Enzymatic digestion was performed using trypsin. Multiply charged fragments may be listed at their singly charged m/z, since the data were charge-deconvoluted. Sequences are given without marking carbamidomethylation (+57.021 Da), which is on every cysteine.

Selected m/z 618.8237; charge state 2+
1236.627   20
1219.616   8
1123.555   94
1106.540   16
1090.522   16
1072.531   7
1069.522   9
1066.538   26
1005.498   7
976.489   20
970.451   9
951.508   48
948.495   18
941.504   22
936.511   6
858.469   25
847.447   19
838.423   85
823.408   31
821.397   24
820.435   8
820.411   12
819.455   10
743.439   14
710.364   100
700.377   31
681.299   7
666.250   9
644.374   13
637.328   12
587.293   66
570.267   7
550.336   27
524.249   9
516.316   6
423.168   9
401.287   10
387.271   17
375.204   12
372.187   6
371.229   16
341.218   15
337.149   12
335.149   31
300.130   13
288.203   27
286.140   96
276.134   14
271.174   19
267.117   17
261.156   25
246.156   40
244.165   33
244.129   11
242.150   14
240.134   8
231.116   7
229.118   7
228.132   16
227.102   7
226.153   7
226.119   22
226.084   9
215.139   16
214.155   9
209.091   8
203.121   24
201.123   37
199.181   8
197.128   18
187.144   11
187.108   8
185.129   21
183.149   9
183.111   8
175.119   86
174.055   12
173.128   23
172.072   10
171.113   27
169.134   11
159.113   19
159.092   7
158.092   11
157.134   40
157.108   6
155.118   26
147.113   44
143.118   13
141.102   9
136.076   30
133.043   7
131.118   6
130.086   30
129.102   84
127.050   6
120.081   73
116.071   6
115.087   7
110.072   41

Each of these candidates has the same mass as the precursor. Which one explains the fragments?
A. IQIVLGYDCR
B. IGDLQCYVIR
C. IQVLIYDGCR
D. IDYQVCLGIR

Best fit: B
b and y ions with a match: 4 for A, 11 for B, 5 for C and 4 for D.

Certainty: secure, 99%
Ion assignments: y1 +R (175.119), y2 +I (288.203), y3 +V (387.271), y4 +Y (550.336), y5 +C (710.364), y6 +Q (838.423), y7 +L (951.508), y8 +D (1066.538), y9 +G (1123.555), b2 +IG (171.113), b3 +D (286.140), y1-18 (157.108), y1-17 (158.092), y2-17 (271.174), y6-17 (821.397), a2 (143.118), internal CYV (423.168), C(cam) immonium (133.043), Y immonium (136.076)